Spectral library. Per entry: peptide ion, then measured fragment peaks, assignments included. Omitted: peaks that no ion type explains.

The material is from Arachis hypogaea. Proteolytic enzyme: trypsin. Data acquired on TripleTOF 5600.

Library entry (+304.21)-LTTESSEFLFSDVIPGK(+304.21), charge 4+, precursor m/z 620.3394
(305.212, 60) = intact tag
(418.297, 61) = b1
(451.319, 53) = y1
(508.342, 100) = y2
(519.354, 26) = b2
(605.390, 60) = y3
(749.428, 27) = b4
(905.505, 18) = b6-18
(1034.533, 31) = b7-18
(1052.541, 45) = b7
(1199.605, 20) = b8
Probability: 99%

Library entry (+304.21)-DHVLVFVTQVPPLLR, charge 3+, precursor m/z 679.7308
(175.118, 27) = y1
(279.152, 42) = b2^2
(385.228, 49) = b4^2
(420.246, 36) = b1
(421.283, 16) = int PPLL
(481.320, 16) = y4-17
(508.295, 18) = b6^2
(557.289, 60) = b2
(595.397, 100) = y5
(656.363, 62) = b3
(769.438, 22) = b4
(822.519, 19) = y7
(868.516, 38) = b5
(923.552, 18) = y8
(1169.708, 26) = y10
Probability: 99%

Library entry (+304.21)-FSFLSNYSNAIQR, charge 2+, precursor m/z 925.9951
(136.076, 49) = Imm-Y
(175.118, 71) = y1
(286.146, 42) = y2-17
(452.284, 100) = b1
(521.299, 37) = b2-18
(539.320, 54) = b2
(686.394, 33) = b3
(799.480, 41) = b4
(851.422, 34) = y7
(886.517, 30) = b5
(917.471, 37) = precursor-17^2
(965.476, 62) = y8
(1052.497, 87) = y9
(1165.609, 41) = y10
(1312.671, 54) = y11
(1399.717, 37) = y12
Probability: 98%

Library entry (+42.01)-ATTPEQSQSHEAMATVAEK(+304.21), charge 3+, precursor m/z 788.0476
(110.073, 30) = Imm-H
(197.094, 65) = b2-18
(305.209, 16) = intact tag
(355.161, 30) = int PEQ
(442.194, 17) = int PEQS
(451.316, 100) = y1
(580.366, 46) = y2
(651.388, 97) = y3
(851.509, 30) = y5
(922.541, 24) = y6
(966.465, 19) = y15-18^2
(1023.990, 30) = y16^2
(1238.530, 27) = b11
(1253.684, 21) = y9
(1309.541, 17) = b12
Probability: 99%